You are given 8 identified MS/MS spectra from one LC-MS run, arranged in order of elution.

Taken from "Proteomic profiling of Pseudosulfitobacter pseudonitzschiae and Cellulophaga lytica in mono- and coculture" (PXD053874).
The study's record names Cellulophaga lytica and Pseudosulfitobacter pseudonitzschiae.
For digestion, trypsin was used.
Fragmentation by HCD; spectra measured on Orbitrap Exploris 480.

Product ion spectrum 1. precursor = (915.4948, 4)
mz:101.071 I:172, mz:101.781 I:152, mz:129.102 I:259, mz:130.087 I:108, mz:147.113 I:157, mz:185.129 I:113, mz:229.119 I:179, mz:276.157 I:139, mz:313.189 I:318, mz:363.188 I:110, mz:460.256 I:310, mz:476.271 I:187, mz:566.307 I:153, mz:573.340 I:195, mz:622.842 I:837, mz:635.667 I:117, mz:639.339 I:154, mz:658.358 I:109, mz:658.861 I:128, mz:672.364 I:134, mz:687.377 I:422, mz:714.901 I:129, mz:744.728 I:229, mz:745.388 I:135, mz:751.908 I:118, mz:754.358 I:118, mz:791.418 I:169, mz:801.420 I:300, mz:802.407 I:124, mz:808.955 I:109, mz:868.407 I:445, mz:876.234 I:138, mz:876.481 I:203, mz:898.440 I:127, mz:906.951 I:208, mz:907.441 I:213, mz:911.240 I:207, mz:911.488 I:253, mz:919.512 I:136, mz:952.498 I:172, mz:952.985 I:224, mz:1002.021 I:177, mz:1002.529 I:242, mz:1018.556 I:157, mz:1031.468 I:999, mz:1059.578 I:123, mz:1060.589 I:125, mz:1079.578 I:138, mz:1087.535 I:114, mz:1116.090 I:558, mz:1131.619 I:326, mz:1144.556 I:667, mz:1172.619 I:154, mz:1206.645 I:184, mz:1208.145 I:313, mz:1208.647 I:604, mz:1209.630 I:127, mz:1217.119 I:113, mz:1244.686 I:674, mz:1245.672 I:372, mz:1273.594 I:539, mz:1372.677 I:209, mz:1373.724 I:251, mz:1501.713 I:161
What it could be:
  ASHQGQKLDLAVGFSHNIVLDIAPEVKVETVSEK, probability 90%
Mods: none; Mass error: +3.7 ppm; Matched intensity: 41%
Peak annotations: 101.071 = imm Q; 129.102 = y1-H2O; 130.087 = y1-NH3; 147.113 = y1; 276.157 = y2; 363.188 = y3; 460.256 = y8++; 566.307 = b11-H2O++; 622.842 = y11++; 658.358 = y12++; 658.861 = y12++ 13C; 714.901 = y13++; 791.418 = y7; 911.240 = precursor-NH3++++; 911.488 = precursor-NH3++++ 13C; 919.512 = y8; 952.498 = b18++; 1002.021 = b19++; 1002.529 = b19++ 13C; 1060.589 = y19++; 1116.090 = b21++; 1172.619 = b22++; 1208.145 = b23++; 1208.647 = b23++ 13C; 1244.686 = y11
Likely co-fragmented peptide: IAQFISKTNAGIEVEIYNDYTVEK (3+), giving 185.129 = b2; 313.189 = b3; 476.271 = y4; 573.340 = b5; 639.339 = y5; 754.358 = y6; 868.407 = y7; 1031.468 = y8; 1131.619 = b11; 1144.556 = y9; 1273.594 = y10; 1501.713 = y12

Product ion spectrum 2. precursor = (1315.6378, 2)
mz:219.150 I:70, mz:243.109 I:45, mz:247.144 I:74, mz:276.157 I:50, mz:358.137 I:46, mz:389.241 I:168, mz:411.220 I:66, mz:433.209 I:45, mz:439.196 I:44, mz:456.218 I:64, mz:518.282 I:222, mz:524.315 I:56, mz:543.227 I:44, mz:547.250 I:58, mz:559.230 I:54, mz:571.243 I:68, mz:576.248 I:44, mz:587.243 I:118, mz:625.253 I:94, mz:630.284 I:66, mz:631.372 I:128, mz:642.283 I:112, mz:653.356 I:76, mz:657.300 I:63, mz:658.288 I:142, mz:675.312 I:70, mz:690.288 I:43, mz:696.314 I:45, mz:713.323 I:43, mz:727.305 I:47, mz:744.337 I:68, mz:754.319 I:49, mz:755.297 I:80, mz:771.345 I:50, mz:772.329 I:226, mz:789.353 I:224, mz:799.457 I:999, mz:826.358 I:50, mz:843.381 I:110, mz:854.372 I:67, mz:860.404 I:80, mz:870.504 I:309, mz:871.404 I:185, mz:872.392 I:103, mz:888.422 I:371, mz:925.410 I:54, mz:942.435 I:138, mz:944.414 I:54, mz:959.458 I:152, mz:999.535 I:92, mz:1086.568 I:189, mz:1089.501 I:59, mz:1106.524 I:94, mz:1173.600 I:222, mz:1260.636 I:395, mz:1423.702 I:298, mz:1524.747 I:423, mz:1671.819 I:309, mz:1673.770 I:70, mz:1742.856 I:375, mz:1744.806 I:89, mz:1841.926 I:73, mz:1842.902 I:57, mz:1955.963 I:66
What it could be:
  VFADNGANVAFTYSSSEAPALELEK, probability 99%
Mods: none; Mass error: +2.4 ppm; Matched intensity: 78%
Peak annotations: 219.150 = a2; 243.109 = int NGA; 247.144 = b2; 276.157 = y2; 358.137 = int ADNG; 389.241 = y3; 433.209 = b4; 518.282 = y4; 547.250 = b5; 587.243 = b6-NH3; 631.372 = y5; 653.356 = int PALELE; 657.300 = b7-H2O; 658.288 = b7-NH3; 675.312 = b7; 771.345 = b8-H2O; 772.329 = b8-NH3; 789.353 = b8; 799.457 = y7; 870.504 = y8; 871.404 = b9-NH3; 888.422 = b9; 942.435 = b10-NH3; 959.458 = b10; 999.535 = y9; 1086.568 = y10; 1089.501 = b11-NH3; 1106.524 = b11; 1173.600 = y11; 1260.636 = y12; 1423.702 = y13; 1524.747 = y14; 1671.819 = y15; 1742.856 = y16; 1841.926 = y17; 1955.963 = y18

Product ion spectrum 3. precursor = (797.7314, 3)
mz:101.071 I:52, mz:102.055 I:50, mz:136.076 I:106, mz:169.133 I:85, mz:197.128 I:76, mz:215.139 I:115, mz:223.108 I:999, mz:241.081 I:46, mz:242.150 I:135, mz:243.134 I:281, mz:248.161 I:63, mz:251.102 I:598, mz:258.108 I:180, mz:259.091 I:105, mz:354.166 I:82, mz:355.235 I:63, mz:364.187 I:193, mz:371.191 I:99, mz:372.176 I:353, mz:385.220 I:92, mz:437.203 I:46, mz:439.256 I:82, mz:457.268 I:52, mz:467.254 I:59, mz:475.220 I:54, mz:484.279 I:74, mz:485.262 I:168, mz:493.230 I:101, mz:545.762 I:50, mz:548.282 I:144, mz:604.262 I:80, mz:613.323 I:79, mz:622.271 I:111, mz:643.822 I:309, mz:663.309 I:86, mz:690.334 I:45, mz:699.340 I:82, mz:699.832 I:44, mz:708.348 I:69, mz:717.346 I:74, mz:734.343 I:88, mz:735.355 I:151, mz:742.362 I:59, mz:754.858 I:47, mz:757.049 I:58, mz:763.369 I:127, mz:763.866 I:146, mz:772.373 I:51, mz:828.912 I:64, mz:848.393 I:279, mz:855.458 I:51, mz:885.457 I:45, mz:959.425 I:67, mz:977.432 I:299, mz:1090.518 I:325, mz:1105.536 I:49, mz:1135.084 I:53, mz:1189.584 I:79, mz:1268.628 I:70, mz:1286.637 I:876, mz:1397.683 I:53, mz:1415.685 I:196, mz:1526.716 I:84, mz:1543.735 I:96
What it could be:
  SYLEELIQEPVLENADYHTK, probability 99%
Mods: none; Mass error: +3.4 ppm; Matched intensity: 93%
Peak annotations: 101.071 = imm Q; 102.055 = imm E; 136.076 = imm Y; 169.133 = int PV-CO; 197.128 = int PV; 215.139 = int LE-CO; 223.108 = a2; 241.081 = int EE-H2O; 242.150 = int IQ; 243.134 = int LE; 248.161 = y2; 251.102 = b2; 258.108 = int QE; 259.091 = int EE; 354.166 = int LEE-H2O; 355.235 = int LIQ; 364.187 = b3; 371.191 = int IQE; 372.176 = int LEE; 385.220 = y3; 439.256 = int EPVL; 475.220 = b4-H2O; 484.279 = int ELIQ; 485.262 = int LEEL; 493.230 = b4; 545.762 = y9++; 548.282 = y4; 604.262 = b5-H2O; 622.271 = b5; 643.822 = y11++; 663.309 = y5; 699.340 = y12-H2O++; 699.832 = y12-NH3++; 708.348 = y12++; 717.346 = b6-H2O; 734.343 = y6; 735.355 = b6; 763.369 = y13-H2O++; 763.866 = y13-NH3++; 772.373 = y13++; 828.912 = y14++; 848.393 = y7; 885.457 = y15++; 959.425 = y8-H2O; 977.432 = y8; 1090.518 = y9; 1105.536 = b9; 1189.584 = y10; 1268.628 = y11-H2O; 1286.637 = y11; 1415.685 = y12; 1526.716 = y13-NH3; 1543.735 = y13

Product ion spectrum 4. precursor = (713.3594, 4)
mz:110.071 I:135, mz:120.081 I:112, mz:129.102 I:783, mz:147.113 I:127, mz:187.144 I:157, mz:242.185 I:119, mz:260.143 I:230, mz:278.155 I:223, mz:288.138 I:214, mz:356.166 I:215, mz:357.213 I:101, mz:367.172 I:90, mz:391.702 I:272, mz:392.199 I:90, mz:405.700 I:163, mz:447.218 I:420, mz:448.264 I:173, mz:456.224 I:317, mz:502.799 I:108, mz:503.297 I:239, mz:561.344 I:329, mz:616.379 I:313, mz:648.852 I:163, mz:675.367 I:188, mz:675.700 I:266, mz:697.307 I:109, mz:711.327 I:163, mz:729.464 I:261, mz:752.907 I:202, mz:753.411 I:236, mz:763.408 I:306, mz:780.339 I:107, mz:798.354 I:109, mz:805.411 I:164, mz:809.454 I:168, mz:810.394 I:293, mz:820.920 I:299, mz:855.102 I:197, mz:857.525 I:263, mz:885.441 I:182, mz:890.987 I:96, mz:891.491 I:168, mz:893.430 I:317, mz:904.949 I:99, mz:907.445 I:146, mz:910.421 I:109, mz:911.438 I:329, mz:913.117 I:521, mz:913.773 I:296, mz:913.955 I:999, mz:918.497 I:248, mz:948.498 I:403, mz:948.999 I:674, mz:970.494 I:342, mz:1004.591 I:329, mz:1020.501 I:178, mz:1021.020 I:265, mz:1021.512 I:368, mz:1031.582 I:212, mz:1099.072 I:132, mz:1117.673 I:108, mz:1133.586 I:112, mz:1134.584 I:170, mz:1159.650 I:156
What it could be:
  IC[+71.0371]ASHAGVTLGEDGATHQILEDIGLMK, probability 90%
Peak annotations: 110.071 = imm H; 129.102 = y1-H2O; 147.113 = y1; 260.143 = a2; 278.155 = y2; 288.138 = b2; 356.166 = b7++; 367.172 = int THQ; 405.700 = b8++; 447.218 = b9-H2O++; 448.264 = y4; 456.224 = b9++; 561.344 = y5; 648.852 = y11++; 711.327 = b7; 763.408 = y14++; 805.411 = y7; 810.394 = b8; 820.920 = y15++; 855.102 = y25+++; 885.441 = y16++; 893.430 = b9-H2O; 904.949 = y17-H2O++; 910.421 = b18++; 911.438 = b9; 913.117 = y26+++; 913.955 = y17++; 918.497 = y8; 970.494 = y18++; 1021.020 = y19++; 1031.582 = y9; 1099.072 = y21++; 1134.584 = y22++; 1159.650 = y10

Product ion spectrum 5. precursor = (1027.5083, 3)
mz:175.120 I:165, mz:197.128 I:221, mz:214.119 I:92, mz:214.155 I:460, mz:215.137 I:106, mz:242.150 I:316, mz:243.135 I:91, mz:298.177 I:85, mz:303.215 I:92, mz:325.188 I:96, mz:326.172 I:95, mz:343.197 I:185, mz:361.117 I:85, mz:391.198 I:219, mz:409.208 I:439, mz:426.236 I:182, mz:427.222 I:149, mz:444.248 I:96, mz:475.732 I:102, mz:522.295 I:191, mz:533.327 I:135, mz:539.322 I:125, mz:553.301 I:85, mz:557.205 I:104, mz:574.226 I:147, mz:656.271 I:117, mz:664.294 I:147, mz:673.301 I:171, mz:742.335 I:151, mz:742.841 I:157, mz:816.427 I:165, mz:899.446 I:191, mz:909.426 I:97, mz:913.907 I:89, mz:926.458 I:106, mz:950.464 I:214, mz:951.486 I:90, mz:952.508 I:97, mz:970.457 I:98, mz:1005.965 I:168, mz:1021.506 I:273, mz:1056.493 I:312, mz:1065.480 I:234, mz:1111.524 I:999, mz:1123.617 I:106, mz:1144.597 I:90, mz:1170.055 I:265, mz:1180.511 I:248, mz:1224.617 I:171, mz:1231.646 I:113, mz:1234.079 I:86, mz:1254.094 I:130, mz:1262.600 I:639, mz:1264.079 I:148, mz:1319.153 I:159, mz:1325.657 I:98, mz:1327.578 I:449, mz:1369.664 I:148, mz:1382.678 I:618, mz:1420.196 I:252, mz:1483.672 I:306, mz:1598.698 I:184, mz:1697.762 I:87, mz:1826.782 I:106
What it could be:
  QLTTLGQNITALEVDGVFDDC[+71.0371]QDMVKR, probability 90%
Peak annotations: 175.120 = y1; 214.155 = a2; 242.150 = b2; 243.135 = int LE; 303.215 = y2; 325.188 = b3-H2O; 326.172 = b3-NH3; 343.197 = b3; 426.236 = b4-H2O; 427.222 = b4-NH3; 444.248 = b4; 475.732 = y7++; 533.327 = y4; 539.322 = b5-H2O; 664.294 = y10++; 742.335 = y12++; 742.841 = y12++ 13C; 913.907 = y15++; 950.464 = y7; 952.508 = b9-NH3; 970.457 = y16++; 1005.965 = y17++; 1021.506 = precursor-H2O+++; 1056.493 = y18++; 1065.480 = y8; 1123.617 = b11-H2O; 1170.055 = y20++; 1180.511 = y9; 1234.079 = y21++; 1254.094 = y22-NH3++; 1262.600 = y22++; 1319.153 = y23++; 1327.578 = y10; 1369.664 = y24++; 1420.196 = y25++; 1483.672 = y12; 1598.698 = y13; 1697.762 = y14; 1826.782 = y15

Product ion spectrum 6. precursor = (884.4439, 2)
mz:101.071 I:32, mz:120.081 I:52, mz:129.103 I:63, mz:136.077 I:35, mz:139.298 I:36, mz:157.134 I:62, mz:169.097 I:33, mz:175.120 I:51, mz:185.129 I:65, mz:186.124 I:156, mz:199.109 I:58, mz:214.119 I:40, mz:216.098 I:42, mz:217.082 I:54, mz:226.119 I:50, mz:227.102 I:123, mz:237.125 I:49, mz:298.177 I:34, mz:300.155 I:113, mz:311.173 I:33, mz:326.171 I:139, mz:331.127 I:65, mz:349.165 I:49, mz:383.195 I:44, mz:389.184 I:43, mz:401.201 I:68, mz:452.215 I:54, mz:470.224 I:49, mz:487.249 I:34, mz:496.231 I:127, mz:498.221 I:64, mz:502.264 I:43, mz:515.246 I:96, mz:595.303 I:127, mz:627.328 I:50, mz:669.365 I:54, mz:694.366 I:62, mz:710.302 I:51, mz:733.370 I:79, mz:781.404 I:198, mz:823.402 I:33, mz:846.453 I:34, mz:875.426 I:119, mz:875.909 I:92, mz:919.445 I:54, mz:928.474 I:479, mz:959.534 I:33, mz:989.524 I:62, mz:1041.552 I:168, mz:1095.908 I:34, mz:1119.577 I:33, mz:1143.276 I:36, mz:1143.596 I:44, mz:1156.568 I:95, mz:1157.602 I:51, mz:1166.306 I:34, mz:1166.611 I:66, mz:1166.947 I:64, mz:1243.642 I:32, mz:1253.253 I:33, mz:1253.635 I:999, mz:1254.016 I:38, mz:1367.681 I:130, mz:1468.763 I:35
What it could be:
  LADTNPDIFSVVFC[+71.0371]R, probability 90%
Peak annotations: 120.081 = imm F; 157.134 = a2; 175.120 = y1; 185.129 = b2; 216.098 = int TN; 217.082 = int DT; 300.155 = b3; 326.171 = int PDI; 331.127 = int DTN; 349.165 = y2; 383.195 = b4-H2O; 401.201 = b4; 487.249 = a5; 496.231 = y3; 498.221 = b5-NH3; 515.246 = b5; 595.303 = y4; 627.328 = y10++; 694.366 = y5; 710.302 = b7-NH3; 781.404 = y6; 875.426 = precursor-H2O++; 928.474 = y7; 1041.552 = y8; 1156.568 = y9; 1253.635 = y10; 1367.681 = y11

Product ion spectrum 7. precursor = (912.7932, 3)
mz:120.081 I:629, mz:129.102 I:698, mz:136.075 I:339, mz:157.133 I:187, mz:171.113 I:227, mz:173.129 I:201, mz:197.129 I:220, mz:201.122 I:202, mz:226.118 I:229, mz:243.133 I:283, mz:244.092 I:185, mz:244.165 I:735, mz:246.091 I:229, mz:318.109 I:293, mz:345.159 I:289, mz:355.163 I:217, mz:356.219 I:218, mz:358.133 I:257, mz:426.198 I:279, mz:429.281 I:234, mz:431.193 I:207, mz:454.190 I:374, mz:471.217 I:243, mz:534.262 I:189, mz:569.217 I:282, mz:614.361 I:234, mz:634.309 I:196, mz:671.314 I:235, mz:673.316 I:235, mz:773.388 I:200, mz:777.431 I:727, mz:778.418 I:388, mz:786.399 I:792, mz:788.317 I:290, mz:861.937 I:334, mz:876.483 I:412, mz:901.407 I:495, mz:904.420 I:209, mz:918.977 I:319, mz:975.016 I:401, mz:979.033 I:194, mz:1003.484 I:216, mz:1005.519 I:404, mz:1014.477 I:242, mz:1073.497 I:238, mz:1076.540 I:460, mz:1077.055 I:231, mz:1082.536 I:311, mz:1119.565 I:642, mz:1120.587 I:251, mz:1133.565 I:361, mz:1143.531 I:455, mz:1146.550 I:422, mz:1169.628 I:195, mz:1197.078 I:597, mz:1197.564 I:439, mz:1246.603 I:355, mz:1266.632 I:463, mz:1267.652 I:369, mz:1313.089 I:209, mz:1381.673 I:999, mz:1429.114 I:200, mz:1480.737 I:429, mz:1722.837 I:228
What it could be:
  LGDNADMALIELVDFNEVYNAGKPK, probability 99%
Mods: none; Mass error: +3.7 ppm; Matched intensity: 56%
Peak annotations: 120.081 = imm F; 129.102 = y1-H2O; 136.075 = imm Y; 171.113 = b2; 243.133 = int IE; 244.092 = int NE; 244.165 = y2; 318.109 = int ADM; 356.219 = int LIE; 358.133 = int GDNA; 429.281 = y4; 431.193 = int DMAL; 454.190 = b5-NH3; 471.217 = b5; 569.217 = b6-NH3; 614.361 = y6; 777.431 = y7; 788.317 = b8; 861.937 = y15++; 876.483 = y8; 901.407 = b9; 975.016 = y17++; 1005.519 = y9; 1014.477 = b10; 1119.565 = y10; 1133.565 = y20++; 1143.531 = b11; 1266.632 = y11; 1381.673 = y12; 1480.737 = y13; 1722.837 = y15

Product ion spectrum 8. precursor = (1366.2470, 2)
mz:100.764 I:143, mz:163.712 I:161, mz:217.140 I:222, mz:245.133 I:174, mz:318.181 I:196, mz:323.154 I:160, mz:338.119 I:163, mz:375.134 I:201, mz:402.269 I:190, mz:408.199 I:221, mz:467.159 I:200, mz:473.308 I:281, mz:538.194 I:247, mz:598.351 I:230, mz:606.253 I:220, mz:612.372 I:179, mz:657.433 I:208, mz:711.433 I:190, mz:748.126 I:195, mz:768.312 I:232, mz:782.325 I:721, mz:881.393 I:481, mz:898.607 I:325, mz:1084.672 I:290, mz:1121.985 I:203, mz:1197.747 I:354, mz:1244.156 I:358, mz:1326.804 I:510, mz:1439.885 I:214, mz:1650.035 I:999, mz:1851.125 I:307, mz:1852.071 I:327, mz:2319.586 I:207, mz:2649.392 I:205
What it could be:
  MIYC[+71.0371]EAVSNPLLEIADIKALAALAK, probability 90%
Peak annotations: 217.140 = a2; 245.133 = b2; 338.119 = int YC[+71.0371]; 375.134 = int C[+71.0371]EA; 402.269 = y4; 408.199 = b3; 467.159 = int YC[+71.0371]E; 473.308 = y5; 538.194 = int YC[+71.0371]EA; 657.433 = y7; 711.433 = y14-H2O++; 782.325 = b6; 881.393 = b7; 898.607 = y9; 1084.672 = y11; 1197.747 = y12; 1326.804 = y13; 1439.885 = y14; 1650.035 = y16; 1851.125 = y18